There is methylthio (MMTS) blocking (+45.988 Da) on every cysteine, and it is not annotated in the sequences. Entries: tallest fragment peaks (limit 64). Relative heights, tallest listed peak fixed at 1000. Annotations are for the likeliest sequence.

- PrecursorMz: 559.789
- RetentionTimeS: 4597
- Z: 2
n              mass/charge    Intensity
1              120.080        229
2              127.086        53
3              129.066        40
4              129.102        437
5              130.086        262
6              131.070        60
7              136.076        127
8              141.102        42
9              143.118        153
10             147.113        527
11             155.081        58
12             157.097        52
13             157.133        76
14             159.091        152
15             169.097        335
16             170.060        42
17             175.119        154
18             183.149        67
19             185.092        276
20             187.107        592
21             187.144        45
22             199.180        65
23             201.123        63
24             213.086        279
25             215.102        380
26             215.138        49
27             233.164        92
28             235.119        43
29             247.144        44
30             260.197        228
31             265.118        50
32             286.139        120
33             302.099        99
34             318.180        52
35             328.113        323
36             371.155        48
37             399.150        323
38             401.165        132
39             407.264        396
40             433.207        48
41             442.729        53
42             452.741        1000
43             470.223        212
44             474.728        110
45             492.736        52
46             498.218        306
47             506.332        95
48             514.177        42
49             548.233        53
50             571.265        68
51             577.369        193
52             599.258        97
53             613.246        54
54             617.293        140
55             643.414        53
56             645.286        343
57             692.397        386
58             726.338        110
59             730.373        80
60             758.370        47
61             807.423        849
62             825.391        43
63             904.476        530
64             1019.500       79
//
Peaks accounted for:
- y8^2+, 452.741
- y7, 807.423
- a2, 187.107
- y8, 904.476
- y1, 147.113
- y1-H2O, 129.102
- y3, 407.264
- y6, 692.397
- b2, 215.102
- int. PDDAVF, 645.286
- int. PDDA, 399.150
- int. DPD, 328.113
- int. PDDAV, 498.218
- int. DP, 213.086
- int. DP-CO, 185.092
- y1-NH3, 130.086
- F immonium, 120.080
- y2, 260.197
- y5, 577.369
- int. DDAV, 401.165
- int. DAV, 286.139
- int. DDA, 302.099
- y4, 506.332
- y9, 1019.500
- b6, 613.246
- int. AVF, 318.180
- int. DAVF, 433.207
- int. VF, 247.144
Suggested sequence: VDPDDAVFLK
ID confidence: almost certain
Runners-up: none found
PTMs: none
Chemical formula: C51H79N11O17
Calculated mass: 1117.5655 Da
Share of listed intensity explained: 74%
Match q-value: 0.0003
Precursor neutral mass: 1117.563 Da

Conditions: The sample is from Marchantia polymorpha. The proteins had been digested by trypsin. The spectra come from Orbitrap Exploris 480, and fragmentation was by HCD.